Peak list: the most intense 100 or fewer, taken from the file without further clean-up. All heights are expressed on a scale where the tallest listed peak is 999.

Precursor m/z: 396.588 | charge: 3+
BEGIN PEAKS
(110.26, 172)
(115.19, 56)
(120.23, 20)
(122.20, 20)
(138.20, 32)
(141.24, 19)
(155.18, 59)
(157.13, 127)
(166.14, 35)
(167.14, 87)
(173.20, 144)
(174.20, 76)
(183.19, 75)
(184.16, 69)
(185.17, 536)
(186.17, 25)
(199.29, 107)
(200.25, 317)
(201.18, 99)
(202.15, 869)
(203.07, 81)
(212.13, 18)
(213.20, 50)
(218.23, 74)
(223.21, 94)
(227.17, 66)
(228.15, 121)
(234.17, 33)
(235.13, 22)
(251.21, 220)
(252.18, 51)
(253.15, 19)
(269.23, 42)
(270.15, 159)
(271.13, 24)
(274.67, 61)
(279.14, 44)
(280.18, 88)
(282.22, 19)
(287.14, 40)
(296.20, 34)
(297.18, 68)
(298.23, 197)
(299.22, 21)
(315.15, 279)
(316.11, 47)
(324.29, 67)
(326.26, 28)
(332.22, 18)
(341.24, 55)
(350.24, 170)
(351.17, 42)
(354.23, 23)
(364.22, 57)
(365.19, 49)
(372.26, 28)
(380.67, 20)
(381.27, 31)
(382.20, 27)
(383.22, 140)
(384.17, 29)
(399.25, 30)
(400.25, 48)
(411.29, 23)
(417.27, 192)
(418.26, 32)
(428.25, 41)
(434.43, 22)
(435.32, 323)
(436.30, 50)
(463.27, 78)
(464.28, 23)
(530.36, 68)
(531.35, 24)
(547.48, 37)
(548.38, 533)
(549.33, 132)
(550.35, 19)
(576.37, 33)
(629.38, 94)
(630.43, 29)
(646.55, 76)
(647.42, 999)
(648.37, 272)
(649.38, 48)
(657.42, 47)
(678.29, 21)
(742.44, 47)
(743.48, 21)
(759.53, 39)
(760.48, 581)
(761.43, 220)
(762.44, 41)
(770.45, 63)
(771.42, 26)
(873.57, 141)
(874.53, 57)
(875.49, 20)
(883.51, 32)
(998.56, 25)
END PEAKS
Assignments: 110.26 is H immonium | 167.14 is y1-H2O+ | 173.20 is a2+ | 185.17 is y1+ | 280.18 is y2-H2O+ | 287.14 is a3+ | 297.18 is b3-H2O+ | 298.23 is y2+ | 315.15 is b3+ | 411.29 is b4-NH3+ | 417.27 is y3-H2O+ | 428.25 is b4+ | 435.32 is y3+ | 436.30 is y3+ isotope | 530.36 is y4-H2O+ | 548.38 is y4+ | 549.33 is y4+ isotope | 647.42 is y5+ | 648.37 is y5+ isotope | 760.48 is y6+ | 761.43 is y6+ isotope | 873.57 is y7+ | 874.53 is y7+ isotope
Possible sequences:
- ISNLIVLHLR[Label:13C(6)15N(4)] (0.99)
PTMs: a heavy SILAC label on R10 | Theoretical neutral mass: 1186.7425 Da | Explained intensity: 51% | Bonds covered: 7 of 9 | Protein match: DNA replication licensing factor MCM6 (MCM6, Q14566) | Protein positions: 723-732 | Species: Homo sapiens | Precursor neutral mass: 1186.742 Da

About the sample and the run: Sampled organism(s): Homo sapiens. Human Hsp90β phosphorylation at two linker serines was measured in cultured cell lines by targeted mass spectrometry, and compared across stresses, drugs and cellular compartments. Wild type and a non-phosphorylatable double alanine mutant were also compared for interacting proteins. MS instrument: Orbitrap Fusion. Fragment masses are of low resolution, good to about 0.5 m/z.